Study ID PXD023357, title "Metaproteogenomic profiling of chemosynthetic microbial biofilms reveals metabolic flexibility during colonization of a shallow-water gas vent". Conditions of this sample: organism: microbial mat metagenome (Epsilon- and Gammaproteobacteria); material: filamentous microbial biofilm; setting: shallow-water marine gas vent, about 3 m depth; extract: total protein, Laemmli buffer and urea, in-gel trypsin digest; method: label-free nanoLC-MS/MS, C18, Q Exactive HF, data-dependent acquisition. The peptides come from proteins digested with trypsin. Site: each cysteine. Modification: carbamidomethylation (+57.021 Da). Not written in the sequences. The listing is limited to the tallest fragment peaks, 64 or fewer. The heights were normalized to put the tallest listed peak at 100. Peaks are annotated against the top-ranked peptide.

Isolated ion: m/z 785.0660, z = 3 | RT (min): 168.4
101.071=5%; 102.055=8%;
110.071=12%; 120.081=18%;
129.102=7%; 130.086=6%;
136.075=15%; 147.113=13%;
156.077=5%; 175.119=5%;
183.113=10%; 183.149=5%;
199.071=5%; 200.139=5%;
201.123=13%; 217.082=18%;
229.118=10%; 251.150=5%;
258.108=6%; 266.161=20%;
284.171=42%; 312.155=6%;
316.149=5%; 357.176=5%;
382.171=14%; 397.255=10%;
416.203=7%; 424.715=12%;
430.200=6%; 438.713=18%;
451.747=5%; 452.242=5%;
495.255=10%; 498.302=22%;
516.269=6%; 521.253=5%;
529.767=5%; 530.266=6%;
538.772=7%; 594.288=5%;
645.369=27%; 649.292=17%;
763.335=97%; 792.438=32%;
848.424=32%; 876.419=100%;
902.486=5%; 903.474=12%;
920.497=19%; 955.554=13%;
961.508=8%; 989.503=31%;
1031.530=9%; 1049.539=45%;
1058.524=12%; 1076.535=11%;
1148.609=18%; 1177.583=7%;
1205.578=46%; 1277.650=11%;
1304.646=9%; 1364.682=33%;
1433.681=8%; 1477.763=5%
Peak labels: 147.113 (y1+); 284.171 (y2+); 397.255 (y3+); 498.302 (y4+); 645.369 (y5+); 792.438 (y6+); 920.497 (y7+); 1049.539 (y8+); 1148.609 (y9+); 1277.650 (y10+); 1364.682 (y11+); 1477.763 (y12+); 649.292 (b5+); 763.335 (b6+); 382.171 (b6++); 876.419 (b7+); 438.713 (b7++); 989.503 (b8+); 495.255 (b8++); 1076.535 (b9+); 538.772 (b9++); 1205.578 (b10+); 1304.646 (b11+); 1433.681 (b12+); 129.102 (y1-H2O+); 130.086 (y1-NH3+); 266.161 (y2-H2O+); 902.486 (y7-H2O+); 903.474 (y7-NH3+); 451.747 (y7-H2O++); 452.242 (y7-NH3++); 1031.530 (y8-H2O+); 516.269 (y8-H2O++); 430.200 (b7-NH3++); 1058.524 (b9-H2O+); 529.767 (b9-H2O++); 594.288 (b10-H2O++); 848.424 (a7+); 961.508 (a8+); 1177.583 (a10+); 183.113 (int(LS-H2O)); 199.071 (int(SE-H2O)); 201.123 (int(LS)); 217.082 (int(SE)); 229.118 (int(EV)); 251.150 (int(IH)); 258.108 (int(EQ)); 316.149 (int(SEV)); 357.176 (int(ENI)); 101.071 (immonium Q); 102.055 (immonium E); 110.071 (immonium H); 120.081 (immonium F); 530.266 (b9-H2O++ isotope)
Proposed peptide: TRDFENILSEVEQFFTIHK
Assignment confidence: 98%
Formula: C107H161N27O33 | Mass error: +0.5 ppm | Neutral mass: 2352.176 Da | Residues whose order the peaks leave open: T1-E5